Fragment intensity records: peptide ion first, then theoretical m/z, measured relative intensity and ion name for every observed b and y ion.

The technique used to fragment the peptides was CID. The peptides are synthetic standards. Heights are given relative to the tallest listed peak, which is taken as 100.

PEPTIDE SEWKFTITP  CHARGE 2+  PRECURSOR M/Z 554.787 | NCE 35
217.082 35 b2
217.118 35 y2
266.132 1 b4 2+
330.202 1 y3
339.666 1 b5 2+
390.190 2 b6 2+
403.161 3 b3
431.250 3 y4
446.732 5 b7 2+
446.750 5 y7 2+
497.256 45 b8 2+
511.271 13 y8 2+
531.256 30 b4
578.318 4 y5
678.325 2 b5
706.413 8 y6
779.372 5 b6
892.456 68 b7
892.493 68 y7
993.504 100 b8

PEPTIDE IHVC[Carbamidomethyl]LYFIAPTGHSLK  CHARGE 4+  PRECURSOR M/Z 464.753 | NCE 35
147.113 1 y1
162.101 1 y4 3+
175.613 1 b3 2+
181.108 1 y5 3+
242.648 1 y4 2+
247.141 1 y7 3+
251.150 1 b2
255.628 1 b4 2+
260.197 1 y2
270.820 1 y8 3+
271.158 1 y5 2+
308.515 6 y9 3+
312.170 5 b5 2+
321.682 1 y6 2+
347.229 1 y3
350.219 1 b3
357.538 40 y10 3+
370.208 68 y7 2+
393.702 47 b6 2+
405.727 39 y8 2+
411.892 15 y11 3+
449.587 1 y12 3+
484.288 1 y4
502.931 1 y13 3+
503.927 1 b13 3+
510.249 6 b4
523.778 13 b8 2+
535.803 100 y10 2+
535.953 100 y14 3+
541.309 1 y5
559.297 6 b9 2+
570.633 1 b15 3+
617.335 22 y11 2+
623.333 30 b5
642.357 1 y6
658.347 1 b11 2+
739.410 11 y7
755.387 1 b13 2+
786.397 16 b6
798.903 1 b14 2+
810.447 2 y8
923.531 1 y9
933.465 6 b7
1046.549 1 b8
1117.586 1 b9

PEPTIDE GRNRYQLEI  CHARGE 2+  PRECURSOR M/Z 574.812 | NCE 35
214.130 3 b2
261.145 4 y2
324.172 5 b5 2+
328.173 2 b3
374.229 4 y3
388.202 9 b6 2+
411.229 2 y6 2+
468.251 2 y7 2+
484.274 10 b4
502.287 3 y4
509.265 100 b8 2+
546.301 22 y8 2+
647.337 3 b5
665.350 1 y5
775.396 1 b6
821.452 3 y6
888.480 1 b7
935.495 7 y7
1017.522 1 b8

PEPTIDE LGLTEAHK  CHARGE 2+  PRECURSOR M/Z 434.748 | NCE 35
147.113 9 y1
171.113 16 b2
284.172 18 y2
284.197 18 b3
293.153 2 y5 2+
349.695 68 y6 2+
355.209 16 y3
361.695 1 b7 2+
378.206 79 y7 2+
385.245 6 b4
484.251 27 y4
514.287 3 b5
585.299 100 y5
585.324 100 b6
698.383 38 y6
722.383 25 b7
755.405 49 y7

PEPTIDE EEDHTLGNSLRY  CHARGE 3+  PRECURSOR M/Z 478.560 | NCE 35
182.081 20 y1
226.137 5 y3 2+
259.092 6 b2
269.653 24 y4 2+
306.617 1 b5 2+
326.674 49 y5 2+
338.182 61 y2
355.185 39 y6 2+
363.159 4 b6 2+
374.119 5 b3
391.669 8 b7 2+
411.727 3 y7 2+
448.691 6 b8 2+
451.266 98 y3
462.251 3 y8 2+
492.207 5 b9 2+
511.178 4 b4
530.780 10 y9 2+
538.298 100 y4
588.294 14 y10 2+
612.226 2 b5
626.799 11 b11 2+
652.341 35 y5
709.363 63 y6
725.310 4 b6
782.332 4 b7
822.447 1 y7
896.374 1 b8
923.495 1 y8
983.406 1 b9

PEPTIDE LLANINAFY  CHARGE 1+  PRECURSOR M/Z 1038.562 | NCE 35
298.213 1 b3
329.150 1 y2
400.187 1 y3
412.255 10 b4
514.230 5 y4
525.340 18 b5
627.314 6 y5
639.382 14 b6
710.420 59 b7
741.357 6 y6
812.394 20 y7
857.488 100 b8
925.478 1 y8

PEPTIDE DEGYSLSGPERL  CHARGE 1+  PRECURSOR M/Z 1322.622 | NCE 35
417.246 1 y3
465.162 1 b4
514.298 1 y4
552.194 1 b5
571.320 2 y5
658.352 2 y6
665.278 1 b6
752.310 1 b7
771.436 2 y7
809.331 1 b8
858.468 2 y8
906.384 1 b9
1021.531 2 y9
1035.427 1 b10
1078.553 46 y10
1191.528 9 b11
1207.595 100 y11

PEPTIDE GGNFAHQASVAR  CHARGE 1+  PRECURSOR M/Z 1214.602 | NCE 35
345.224 1 y3
376.162 1 b4
432.257 3 y4
447.199 1 b5
503.294 6 y5
584.258 30 b6
631.352 5 y6
712.316 49 b7
768.411 12 y7
783.353 52 b8
839.448 11 y8
870.385 31 b9
969.454 60 b10
986.517 14 y9
1040.491 100 b11
1100.560 8 y10
1157.581 2 y11